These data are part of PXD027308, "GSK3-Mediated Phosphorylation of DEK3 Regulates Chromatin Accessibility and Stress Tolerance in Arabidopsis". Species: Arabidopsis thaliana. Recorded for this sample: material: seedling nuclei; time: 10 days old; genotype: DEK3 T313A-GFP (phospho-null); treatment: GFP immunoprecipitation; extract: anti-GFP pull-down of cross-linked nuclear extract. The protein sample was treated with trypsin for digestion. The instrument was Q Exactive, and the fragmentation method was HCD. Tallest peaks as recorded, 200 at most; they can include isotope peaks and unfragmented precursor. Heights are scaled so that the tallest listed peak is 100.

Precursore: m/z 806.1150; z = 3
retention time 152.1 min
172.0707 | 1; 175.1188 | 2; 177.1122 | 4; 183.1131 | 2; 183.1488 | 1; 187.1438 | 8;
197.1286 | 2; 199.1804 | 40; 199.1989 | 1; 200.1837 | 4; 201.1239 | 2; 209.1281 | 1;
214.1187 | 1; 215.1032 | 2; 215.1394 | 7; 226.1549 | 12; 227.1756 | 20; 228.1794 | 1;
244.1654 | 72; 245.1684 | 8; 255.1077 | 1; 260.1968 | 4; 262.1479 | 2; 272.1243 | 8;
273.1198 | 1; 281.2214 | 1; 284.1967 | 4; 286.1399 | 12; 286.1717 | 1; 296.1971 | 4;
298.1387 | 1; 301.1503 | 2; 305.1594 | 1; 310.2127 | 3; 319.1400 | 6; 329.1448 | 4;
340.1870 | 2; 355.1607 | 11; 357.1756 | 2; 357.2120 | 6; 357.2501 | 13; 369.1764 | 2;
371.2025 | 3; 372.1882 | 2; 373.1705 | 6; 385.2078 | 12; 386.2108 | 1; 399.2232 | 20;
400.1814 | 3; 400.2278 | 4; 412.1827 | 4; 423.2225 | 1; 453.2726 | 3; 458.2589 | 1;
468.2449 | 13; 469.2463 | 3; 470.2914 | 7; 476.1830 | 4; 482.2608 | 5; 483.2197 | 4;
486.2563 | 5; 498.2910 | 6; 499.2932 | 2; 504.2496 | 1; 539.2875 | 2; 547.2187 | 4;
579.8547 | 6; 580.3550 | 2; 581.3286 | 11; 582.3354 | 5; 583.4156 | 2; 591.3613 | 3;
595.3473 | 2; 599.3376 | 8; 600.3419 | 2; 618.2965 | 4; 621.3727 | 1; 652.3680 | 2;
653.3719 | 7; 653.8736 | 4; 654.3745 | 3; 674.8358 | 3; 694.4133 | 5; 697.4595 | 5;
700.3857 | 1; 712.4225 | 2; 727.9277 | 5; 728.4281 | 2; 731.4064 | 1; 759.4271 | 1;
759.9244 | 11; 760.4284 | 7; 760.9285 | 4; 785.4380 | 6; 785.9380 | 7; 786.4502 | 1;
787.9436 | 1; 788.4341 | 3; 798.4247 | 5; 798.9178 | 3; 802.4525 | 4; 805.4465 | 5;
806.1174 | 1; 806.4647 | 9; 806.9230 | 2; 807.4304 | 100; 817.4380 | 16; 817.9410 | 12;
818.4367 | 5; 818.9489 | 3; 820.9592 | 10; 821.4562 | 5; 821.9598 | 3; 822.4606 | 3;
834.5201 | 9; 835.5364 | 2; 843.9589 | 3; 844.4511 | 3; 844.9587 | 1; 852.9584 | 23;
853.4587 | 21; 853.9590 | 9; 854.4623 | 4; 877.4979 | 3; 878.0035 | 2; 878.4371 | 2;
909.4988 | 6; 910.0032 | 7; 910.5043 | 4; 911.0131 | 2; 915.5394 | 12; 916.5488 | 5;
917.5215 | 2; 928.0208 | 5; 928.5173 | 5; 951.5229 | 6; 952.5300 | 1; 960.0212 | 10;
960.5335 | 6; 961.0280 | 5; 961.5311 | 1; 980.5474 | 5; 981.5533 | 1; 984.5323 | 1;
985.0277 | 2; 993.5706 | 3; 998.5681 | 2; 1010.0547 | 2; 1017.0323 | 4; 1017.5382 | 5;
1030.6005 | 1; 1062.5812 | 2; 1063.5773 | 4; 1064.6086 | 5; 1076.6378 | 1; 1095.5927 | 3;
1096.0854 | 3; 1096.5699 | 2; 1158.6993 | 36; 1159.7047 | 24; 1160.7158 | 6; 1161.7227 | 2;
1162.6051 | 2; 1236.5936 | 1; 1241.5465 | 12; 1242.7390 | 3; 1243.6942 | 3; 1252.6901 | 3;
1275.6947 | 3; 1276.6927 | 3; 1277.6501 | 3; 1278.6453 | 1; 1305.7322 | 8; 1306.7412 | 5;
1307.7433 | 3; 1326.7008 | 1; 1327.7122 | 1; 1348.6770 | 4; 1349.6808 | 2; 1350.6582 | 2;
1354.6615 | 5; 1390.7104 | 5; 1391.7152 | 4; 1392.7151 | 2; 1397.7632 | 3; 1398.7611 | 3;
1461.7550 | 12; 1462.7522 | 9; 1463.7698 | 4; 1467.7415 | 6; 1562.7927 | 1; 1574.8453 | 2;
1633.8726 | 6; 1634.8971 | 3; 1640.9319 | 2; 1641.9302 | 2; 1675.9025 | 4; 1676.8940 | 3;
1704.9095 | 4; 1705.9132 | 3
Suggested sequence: LLGDVTIAN[+0.9840]GGVM[+15.9949]PNIHNLLLPK
ID confidence: confident
Chemical formula: C108H182N28O32S
Precursor mass error: +1.5 ppm
Matched intensity: 57%
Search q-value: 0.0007
Precursor neutral mass: 2415.323 Da
Labelled peaks: 183.1131 (internal VT-H2O), 187.1438 (internal TI-CO), 197.1286 (internal TI-H2O), 199.1804 (a2+), 200.1837 (a2+ 13C), 201.1239 (internal VT), 214.1187 (internal GGV), 215.1032 (internal DV), 215.1394 (internal TI), 226.1549 (y2-H2O+), 227.1756 (b2+), 228.1794 (b2+ 13C), 244.1654 (y2+), 245.1684 (y2+ 13C), 272.1243 (internal GDV), 284.1967 (b3+), 286.1399 (internal LGD), 329.1448 (internal N[+0.9840]GGV), 357.1756 (internal IAN[+0.9840]G), 357.2501 (y3+), 373.1705 (internal GDVT), 385.2078 (internal LGDV), 386.2108 (internal LGDV 13C), 399.2232 (b4+), 400.2278 (b4+ 13C), 498.2910 (b5+), 499.2932 (b5+ 13C), 579.8547 (y10++), 580.3550 (y10++ 13C), 581.3286 (b6-H2O+), 582.3354 (b6-H2O+ 13C), 583.4156 (y5+), 599.3376 (b6+), 600.3419 (b6+ 13C), 621.3727 (y11-CH4SO++), 653.3719 (y11++), 653.8736 (y11++ 13C), 654.3745 (y11++ 13C2), 694.4133 (b7-H2O+), 697.4595 (y6+), 712.4225 (b7+), 727.9277 (y14-CH4SO++), 728.4281 (y14-CH4SO++ 13C), 759.9244 (y14++), 760.4284 (y14++ 13C), 760.9285 (y14++ 13C2), 785.4380 (y15-CH4SO++), 785.9380 (y15-CH4SO++ 13C), 806.1174 (p+++), 817.4380 (y15++), 817.9410 (y15++ 13C), 818.4367 (y15++ 13C2), 820.9592 (y16-CH4SO++), 821.4562 (y16-CH4SO++ 13C), 821.9598 (y16-CH4SO++ 13C2), 822.4606 (y16-CH4SO++ 13C3), 834.5201 (y7+), 852.9584 (y16++), 853.4587 (y16++ 13C), 853.9590 (y16++ 13C2), 854.4623 (y16++ 13C3), 877.4979 (y17-CH4SO++), 878.0035 (y17-CH4SO++ 13C), 909.4988 (y17++), 910.0032 (y17++ 13C), 910.5043 (y17++ 13C2), 911.0131 (y17++ 13C3), 928.0208 (y18-CH4SO++), 928.5173 (y18-CH4SO++ 13C), 960.0212 (y18++), 1158.6993 (y10+), 1159.7047 (y10+ 13C), 1160.7158 (y10+ 13C2), 1161.7227 (y10+ 13C3), 1305.7322 (y11+), 1306.7412 (y11+ 13C), 1307.7433 (y11+ 13C2), 1633.8726 (y15+), 1704.9095 (y16+), 1705.9132 (y16+ 13C)